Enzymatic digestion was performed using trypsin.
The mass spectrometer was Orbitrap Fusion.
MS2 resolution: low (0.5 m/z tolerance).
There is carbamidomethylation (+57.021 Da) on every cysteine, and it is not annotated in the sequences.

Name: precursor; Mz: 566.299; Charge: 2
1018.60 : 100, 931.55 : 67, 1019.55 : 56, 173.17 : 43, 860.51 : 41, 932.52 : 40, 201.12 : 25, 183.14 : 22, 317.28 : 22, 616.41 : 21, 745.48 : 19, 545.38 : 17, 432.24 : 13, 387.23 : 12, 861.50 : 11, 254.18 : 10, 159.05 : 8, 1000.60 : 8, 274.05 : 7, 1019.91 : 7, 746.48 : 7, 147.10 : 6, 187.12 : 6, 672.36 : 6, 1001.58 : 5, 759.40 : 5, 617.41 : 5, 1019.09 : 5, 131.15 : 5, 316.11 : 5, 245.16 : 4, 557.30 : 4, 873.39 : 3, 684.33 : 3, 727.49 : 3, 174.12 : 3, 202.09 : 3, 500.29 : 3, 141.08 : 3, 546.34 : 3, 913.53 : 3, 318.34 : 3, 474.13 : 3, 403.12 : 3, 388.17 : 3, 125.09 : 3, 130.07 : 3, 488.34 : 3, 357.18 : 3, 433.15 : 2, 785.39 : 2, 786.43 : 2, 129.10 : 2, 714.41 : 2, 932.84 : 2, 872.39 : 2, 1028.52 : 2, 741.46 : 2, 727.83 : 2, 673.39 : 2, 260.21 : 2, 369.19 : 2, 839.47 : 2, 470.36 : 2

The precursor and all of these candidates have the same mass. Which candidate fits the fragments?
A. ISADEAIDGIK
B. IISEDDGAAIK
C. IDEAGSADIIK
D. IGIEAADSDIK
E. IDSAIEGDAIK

Answer A: ISADEAIDGIK. b and y ions matched to peaks: 13 for A, 5 for B, 7 for C, 4 for D and 8 for E.

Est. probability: 0.99
Peaks accounted for: 147.10 y1 +K; 260.21 y2 +I; 317.28 y3 +G; 432.24 y4 +D; 545.38 y5 +I; 616.41 y6 +A; 745.48 y7 +E; 860.51 y8 +D; 931.55 y9 +A; 1018.60 y10 +S; 201.12 b2 +IS; 387.23 b4 +AD; 872.39 b9; 129.10 y1-18; 130.07 y1-17; 727.49 y7-18; 913.53 y9-18; 1000.60 y10-18; 183.14 b2-18; 254.18 b3-18; 369.19 b4-18; 173.17 a2; 672.36 a7; 557.30 precursor-18^2+; 388.17 b4 13C; 433.15 y4 13C; 546.34 y5 13C; 617.41 y6 13C; 746.48 y7 13C; 861.50 y8 13C; 932.52 y9 13C